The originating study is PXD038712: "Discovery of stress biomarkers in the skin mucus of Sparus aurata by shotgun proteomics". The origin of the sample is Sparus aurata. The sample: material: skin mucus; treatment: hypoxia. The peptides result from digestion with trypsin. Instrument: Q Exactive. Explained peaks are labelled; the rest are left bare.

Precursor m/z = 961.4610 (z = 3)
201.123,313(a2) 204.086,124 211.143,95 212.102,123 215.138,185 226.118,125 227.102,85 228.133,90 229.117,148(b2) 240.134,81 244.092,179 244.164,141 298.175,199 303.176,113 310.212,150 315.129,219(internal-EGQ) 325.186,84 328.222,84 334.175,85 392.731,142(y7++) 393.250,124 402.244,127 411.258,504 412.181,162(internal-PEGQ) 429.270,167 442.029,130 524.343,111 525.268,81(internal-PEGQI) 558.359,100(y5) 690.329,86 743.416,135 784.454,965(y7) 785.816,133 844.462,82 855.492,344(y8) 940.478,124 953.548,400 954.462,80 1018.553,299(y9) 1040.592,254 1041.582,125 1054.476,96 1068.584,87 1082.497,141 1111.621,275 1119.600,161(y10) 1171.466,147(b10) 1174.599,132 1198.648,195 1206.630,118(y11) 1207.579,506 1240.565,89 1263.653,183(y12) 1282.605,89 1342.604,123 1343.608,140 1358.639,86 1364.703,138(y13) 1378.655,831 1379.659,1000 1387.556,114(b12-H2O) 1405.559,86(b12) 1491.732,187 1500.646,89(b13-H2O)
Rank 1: VEDSNC[Carbamidomethyl]SLHEFSITGSTYAPEGQILK
How sure: fairly high, 90%
Not ruled out: none close
Modified residues: carbamidomethylation on C6
Molecular formula: C124H192N32O45S
Theoretical neutral mass: 2881.3440 Da
Precursor error: +6.0 ppm
Share of listed intensity explained: 31%
Bonds covered: 11 of 25
From protein: Calcium-transporting ATPase (ATP2A3, A0A671TVP8)
Location: 366-391
Precursor neutral mass: 2881.361 Da
Order not shown by the fragments: V1-E2, D3-E10, F11-S12, P20-E21, G22-K26